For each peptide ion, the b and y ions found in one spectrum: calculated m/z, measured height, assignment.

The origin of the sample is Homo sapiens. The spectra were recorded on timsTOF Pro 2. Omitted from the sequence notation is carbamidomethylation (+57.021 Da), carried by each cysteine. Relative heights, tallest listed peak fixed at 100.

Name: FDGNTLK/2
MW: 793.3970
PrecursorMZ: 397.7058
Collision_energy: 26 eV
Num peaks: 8
260.197 17 y2
263.103 15 b2
361.245 7 y3
434.167 12 b4
475.287 17 y4
532.309 28 y5
535.215 6 b5
647.336 100 y6

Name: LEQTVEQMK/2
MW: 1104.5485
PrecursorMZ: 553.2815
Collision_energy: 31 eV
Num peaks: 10
243.134 55 b2
278.153 25 y2
371.193 61 b3
406.212 43 y3
472.240 60 b4
535.254 79 y4
634.323 68 y5
735.371 100 y6
863.429 24 y7
992.472 38 y8

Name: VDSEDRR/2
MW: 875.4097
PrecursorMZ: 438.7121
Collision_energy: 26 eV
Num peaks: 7
302.135 29 b3
331.220 100 y2
446.247 16 y3
546.204 8 b5
662.322 25 y5
702.305 22 b6
777.349 45 y6

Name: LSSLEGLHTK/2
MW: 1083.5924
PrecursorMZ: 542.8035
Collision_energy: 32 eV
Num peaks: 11
288.155 30 b3
385.219 42 y3
401.239 28 b4
498.303 31 y4
555.325 41 y5
587.304 48 b6
684.367 100 y6
797.452 48 y7
837.446 17 b8
884.484 95 y8
971.516 50 y9

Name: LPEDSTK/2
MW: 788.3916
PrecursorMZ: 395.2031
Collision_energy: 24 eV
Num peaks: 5
335.193 15 y3
340.187 15 b3
450.219 47 y4
579.262 50 y5
676.315 100 y6

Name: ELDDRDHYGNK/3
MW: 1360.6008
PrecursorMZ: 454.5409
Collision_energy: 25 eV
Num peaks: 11
261.156 25 y2
318.177 39 y3
441.191 36 b7 2+
481.241 23 y4
502.731 54 y8 2+
551.233 50 b9 2+
560.244 100 y9 2+
608.255 21 b10 2+
616.786 59 y10 2+
618.299 42 y5
744.316 32 b6

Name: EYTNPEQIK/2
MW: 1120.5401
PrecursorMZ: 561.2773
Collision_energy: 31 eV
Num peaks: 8
293.113 71 b2
388.255 20 y3
394.161 100 b3
517.298 36 y4
614.351 43 y5
728.394 33 y6
829.441 23 y7
975.442 7 b8

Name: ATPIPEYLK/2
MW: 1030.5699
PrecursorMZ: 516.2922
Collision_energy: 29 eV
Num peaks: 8
260.197 10 y2
270.145 20 b3
383.229 7 b4
423.260 21 y3
552.303 13 y4
649.356 100 y5
762.440 10 y6
859.492 18 y7

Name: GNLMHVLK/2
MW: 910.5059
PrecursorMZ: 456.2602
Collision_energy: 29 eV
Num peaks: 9
285.156 9 b3
359.265 38 y3
496.324 100 y4
553.255 67 b5
627.365 54 y5
652.324 57 b6
740.449 23 y6
765.408 47 b7
854.492 19 y7

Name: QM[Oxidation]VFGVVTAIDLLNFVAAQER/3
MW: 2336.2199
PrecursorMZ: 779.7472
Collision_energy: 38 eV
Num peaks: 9
375.170 77 b3
432.220 23 y3
503.257 50 y4
574.294 66 y5
673.363 50 y6
678.328 25 b6
777.396 100 b7
820.431 93 y7
934.474 27 y8

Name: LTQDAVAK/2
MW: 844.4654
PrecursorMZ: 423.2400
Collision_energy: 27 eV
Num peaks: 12
215.139 10 b2
218.150 17 y2
317.218 42 y3
343.198 13 b3
388.255 30 y4
458.225 12 b4
503.282 49 y5
529.262 8 b5
628.330 9 b6
631.341 87 y6
699.367 2 b7
732.389 100 y7

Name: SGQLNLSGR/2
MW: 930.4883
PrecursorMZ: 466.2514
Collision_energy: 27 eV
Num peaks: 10
232.140 27 y2
273.119 40 b3
319.172 53 y3
386.203 11 b4
432.257 22 y4
500.246 22 b5
546.299 100 y5
659.383 68 y6
787.442 26 y7
844.464 12 y8